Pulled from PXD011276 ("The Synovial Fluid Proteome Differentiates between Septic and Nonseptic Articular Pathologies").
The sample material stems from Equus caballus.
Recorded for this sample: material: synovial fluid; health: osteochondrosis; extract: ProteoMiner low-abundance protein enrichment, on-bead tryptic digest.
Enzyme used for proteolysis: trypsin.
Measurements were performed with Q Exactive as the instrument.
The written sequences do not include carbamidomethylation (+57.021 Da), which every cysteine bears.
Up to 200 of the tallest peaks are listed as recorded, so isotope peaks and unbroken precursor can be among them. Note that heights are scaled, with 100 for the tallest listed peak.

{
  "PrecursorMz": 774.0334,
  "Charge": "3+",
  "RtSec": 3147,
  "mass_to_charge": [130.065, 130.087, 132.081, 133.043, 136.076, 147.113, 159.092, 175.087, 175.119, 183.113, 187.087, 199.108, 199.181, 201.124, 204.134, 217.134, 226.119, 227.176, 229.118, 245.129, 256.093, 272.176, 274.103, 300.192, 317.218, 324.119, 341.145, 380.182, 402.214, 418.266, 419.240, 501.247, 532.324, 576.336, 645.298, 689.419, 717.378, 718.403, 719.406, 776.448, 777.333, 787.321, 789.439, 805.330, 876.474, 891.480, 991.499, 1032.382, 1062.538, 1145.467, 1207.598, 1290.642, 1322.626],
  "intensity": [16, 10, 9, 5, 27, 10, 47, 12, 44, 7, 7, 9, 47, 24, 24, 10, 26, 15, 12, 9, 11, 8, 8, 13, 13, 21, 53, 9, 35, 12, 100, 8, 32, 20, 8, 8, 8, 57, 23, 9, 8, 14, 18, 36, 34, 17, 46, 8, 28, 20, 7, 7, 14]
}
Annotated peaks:
y1 +R 175.119
y3 +PF 419.240
y4 +I 532.324
y5 +W 718.403
y6 +A 789.439
y7 +S 876.474
y8 +D 991.499
y9 +A 1062.538
y11 +DL 1290.642
b2 +IS 201.124
b4 +YH 501.247
b6 +GS 645.298
b7 +C 805.330
b10 +PQD 1145.467
y3-NH3 402.214
b2-H2O 183.113
b7-H2O 787.321
a7 777.333
internal PF-CO 217.134
internal PQ 226.119
internal DL 229.118
internal PF 245.129
internal ADS-H2O 256.093
internal ADS 274.103
internal PQD 341.145
imm C(cam) 133.043
imm Y 136.076
imm W 159.092
y5 iso1 719.406
Suggested sequence: ISYHGSCPQDLADSAWIPFR
ID confidence: very strong, 99%
Formula: C104H150N28O31S
Monoisotopic mass: 2319.0743 Da
Mass error: +1.8 ppm
Bonds covered: 14 of 19
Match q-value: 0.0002
Observed mass: 2319.078 Da
Order not fixed by the main ion series: I1-S2, Y3-H4, G5-S6, P8-Q9, P18-F19